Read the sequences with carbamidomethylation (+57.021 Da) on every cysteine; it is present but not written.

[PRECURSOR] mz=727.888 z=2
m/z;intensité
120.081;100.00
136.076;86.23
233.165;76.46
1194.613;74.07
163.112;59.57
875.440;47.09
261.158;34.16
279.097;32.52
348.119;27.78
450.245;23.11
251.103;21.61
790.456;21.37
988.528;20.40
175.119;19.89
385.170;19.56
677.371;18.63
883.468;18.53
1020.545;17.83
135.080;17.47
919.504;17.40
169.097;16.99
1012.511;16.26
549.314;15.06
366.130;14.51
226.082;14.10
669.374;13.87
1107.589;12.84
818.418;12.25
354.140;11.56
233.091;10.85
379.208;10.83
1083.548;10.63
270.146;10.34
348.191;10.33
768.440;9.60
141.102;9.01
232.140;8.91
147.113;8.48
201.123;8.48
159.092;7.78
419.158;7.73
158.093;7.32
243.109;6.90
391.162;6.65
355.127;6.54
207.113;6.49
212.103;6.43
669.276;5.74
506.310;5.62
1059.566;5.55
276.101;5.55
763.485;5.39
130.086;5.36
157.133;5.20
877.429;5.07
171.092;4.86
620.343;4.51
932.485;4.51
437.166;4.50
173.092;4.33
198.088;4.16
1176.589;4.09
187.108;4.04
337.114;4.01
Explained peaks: 175.12 is y1 +R | 232.14 is y2 +G | 379.21 is y3 +F | 450.25 is y4 +A | 549.31 is y5 +V | 677.37 is y6 +Q | 790.46 is y7 +L | 919.50 is y8 +E | 1020.55 is y9 +T | 1194.61 is y11 +SS | 261.16 is b2 +FL | 348.19 is b3 +S | 158.09 is y1-NH3 | 233.17 is a2 | 201.12 is int(LS) | 120.08 is imm. F
Candidates:
1. FLSSTELQVAFGR (confident, 99%)
Modifications: none; Molecular formula: C66H103N17O20; Matched intensity: 42%; Bond coverage: 11 of 12; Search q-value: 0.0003; Source protein: C-phycocyanin alpha subunit (cpcA1, P13530); Location: 19-31; Observed mass: 1453.761 Da; Order taken from the database: F1-L2

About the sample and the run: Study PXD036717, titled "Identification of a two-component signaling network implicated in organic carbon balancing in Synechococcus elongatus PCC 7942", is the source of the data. The biological material was derived from Synechococcus elongatus PCC 7942 = FACHB-805. Sample details: strain: PCC 7942; material: cells; genotype: sucrose export strain (CscB-SPS); extract: streptavidin-enriched biotinylated proteins; comparison: RpaA-APEX2 bait versus parent strain without fusion. Digestion was done with trypsin. Instrument = Q Exactive. Fragment peaks have been charge-reduced to 1+ wherever their charge could be determined.